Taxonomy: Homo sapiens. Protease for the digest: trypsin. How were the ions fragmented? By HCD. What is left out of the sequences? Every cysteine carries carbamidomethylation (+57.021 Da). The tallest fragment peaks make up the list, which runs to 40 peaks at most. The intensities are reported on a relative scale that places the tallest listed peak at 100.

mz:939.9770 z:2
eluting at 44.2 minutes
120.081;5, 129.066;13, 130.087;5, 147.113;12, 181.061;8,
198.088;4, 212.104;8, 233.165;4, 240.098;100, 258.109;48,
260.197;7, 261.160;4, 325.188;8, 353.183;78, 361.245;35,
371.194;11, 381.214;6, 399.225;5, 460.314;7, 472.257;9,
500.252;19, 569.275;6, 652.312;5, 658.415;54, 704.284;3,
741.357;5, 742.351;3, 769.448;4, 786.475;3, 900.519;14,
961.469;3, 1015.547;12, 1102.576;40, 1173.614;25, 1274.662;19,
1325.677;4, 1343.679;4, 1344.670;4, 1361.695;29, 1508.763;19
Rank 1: (+42.01)-SQIFSTASDNQPTVTIK, 99%
Elemental formula: C81H131N21O30
Error: +1.3 ppm
Backbone bonds with an ion: 14 of 16
Protein's organism: Homo sapiens
Observed mass: 1877.939 Da
Stretches of unproven order: S1-Q2, P12-T13
Fragment assignments: [(120.081, "immonium F"), (130.087, "y1-NH3"), (147.113, "y1"), (233.165, "int IF-CO"), (240.098, "b2-H2O"), (258.109, "b2"), (260.197, "y2"), (261.160, "int IF"), (353.183, "b3-H2O"), (361.245, "y3"), (371.194, "b3"), (399.225, "int PTVT"), (460.314, "y4"), (500.252, "b4-H2O"), (658.415, "y6"), (769.448, "y7-NH3"), (786.475, "y7"), (900.519, "y8"), (1015.547, "y9"), (1102.576, "y10"), (1173.614, "y11"), (1274.662, "y12"), (1343.679, "y13-H2O"), (1344.670, "y13-NH3"), (1361.695, "y13"), (1508.763, "y14")]